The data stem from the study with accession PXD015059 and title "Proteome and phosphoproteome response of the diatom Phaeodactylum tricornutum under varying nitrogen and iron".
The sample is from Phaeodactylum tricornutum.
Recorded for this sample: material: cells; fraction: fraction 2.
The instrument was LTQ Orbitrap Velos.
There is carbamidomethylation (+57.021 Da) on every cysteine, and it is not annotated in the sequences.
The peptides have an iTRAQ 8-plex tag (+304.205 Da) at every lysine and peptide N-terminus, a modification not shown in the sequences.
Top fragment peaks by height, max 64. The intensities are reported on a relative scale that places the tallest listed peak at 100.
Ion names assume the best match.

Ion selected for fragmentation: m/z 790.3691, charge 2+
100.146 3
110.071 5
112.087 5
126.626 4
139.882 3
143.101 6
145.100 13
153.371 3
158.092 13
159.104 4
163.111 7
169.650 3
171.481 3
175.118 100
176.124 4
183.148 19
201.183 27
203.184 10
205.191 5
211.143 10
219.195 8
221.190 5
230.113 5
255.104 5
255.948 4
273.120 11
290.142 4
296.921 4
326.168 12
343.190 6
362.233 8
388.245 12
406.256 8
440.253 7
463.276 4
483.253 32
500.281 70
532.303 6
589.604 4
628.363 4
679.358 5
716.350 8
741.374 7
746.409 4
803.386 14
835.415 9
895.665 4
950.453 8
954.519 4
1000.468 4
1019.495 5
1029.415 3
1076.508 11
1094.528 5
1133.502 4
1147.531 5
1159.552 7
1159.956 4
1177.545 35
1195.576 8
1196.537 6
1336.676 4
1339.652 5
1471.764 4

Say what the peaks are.
175.118: y1, 500.281: y4, 483.253: y4-NH3, 183.148: internal PL-CO, 803.386: y7, 158.092: y1-NH3, 326.168: internal PLD, 1076.508: y10-H3PO4, 273.120: y2-NH3, 211.143: internal PL, 406.256: b1, 716.350: y6, 950.453: y8, 741.374: prec-H3PO4²⁺, 532.303: b3-H3PO4, 112.087: imm(R-NH3), 679.358: b4-H3PO4, 1019.495: y9-H3PO4, 290.142: y2, 176.124: y1+i, 463.276: b2

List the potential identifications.
TGS(ph)FSSEPLDR (0.98)

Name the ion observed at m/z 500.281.
mz=500.281; ion=y4; description=the last 4 residues (PLDR), charge 1+

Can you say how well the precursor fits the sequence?
Using the theoretical m/z of 790.3690, one obtains an error of +0.2 ppm.

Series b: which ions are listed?
b1 and b2.